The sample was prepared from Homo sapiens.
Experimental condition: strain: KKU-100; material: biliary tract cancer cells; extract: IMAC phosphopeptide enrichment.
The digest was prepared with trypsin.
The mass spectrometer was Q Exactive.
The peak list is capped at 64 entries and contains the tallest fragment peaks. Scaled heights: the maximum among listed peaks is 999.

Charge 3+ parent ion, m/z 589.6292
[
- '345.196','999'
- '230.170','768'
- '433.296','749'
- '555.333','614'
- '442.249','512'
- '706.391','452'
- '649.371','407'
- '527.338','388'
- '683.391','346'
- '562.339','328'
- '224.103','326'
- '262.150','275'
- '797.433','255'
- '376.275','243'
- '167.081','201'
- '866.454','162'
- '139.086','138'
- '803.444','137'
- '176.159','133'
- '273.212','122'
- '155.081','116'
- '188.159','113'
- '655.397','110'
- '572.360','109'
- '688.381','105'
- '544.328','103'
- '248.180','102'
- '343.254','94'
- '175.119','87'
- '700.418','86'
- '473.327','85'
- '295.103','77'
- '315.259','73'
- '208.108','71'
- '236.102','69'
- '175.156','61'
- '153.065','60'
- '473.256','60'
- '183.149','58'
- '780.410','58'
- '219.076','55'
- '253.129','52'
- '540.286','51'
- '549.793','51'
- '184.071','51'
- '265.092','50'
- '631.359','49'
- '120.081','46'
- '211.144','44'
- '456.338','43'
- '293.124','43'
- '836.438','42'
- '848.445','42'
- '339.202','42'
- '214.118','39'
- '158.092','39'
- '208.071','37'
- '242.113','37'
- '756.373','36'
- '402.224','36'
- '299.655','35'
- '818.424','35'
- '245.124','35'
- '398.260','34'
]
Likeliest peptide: [TMT6plex]-DPLQNS[Phospho]PGSEGK[TMT6plex] (confident)
Modifications: a TMT 6/10/11-plex tag on the N-terminus, phosphorylation on S6 and a TMT 6/10/11-plex tag on K12
Bond coverage: 11 of 11
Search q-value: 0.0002
Protein: Protein Jade-1 (JADE1, Q6IE81)
Matched peaks: 155.081 is int(PG); 183.149 is int(PL-28); 211.144 is int(PL); 224.103 is int(PGS-18); 230.170 is cleaved tag; 242.113 is int(PGS); 339.202 is int(PLQ); 345.196 is b1; 376.275 is y1; 402.224 is y6^2; 433.296 is y2; 442.249 is b2; 527.338 is a3; 544.328 is y3-18; 555.333 is b3; 562.339 is y3; 631.359 is y4-18; 649.371 is y4; 655.397 is a4; 683.391 is b4; 688.381 is y5-18; 706.391 is y5; 780.410 is b5-17; 797.433 is b5; 803.444 is y6; 866.454 is b6-98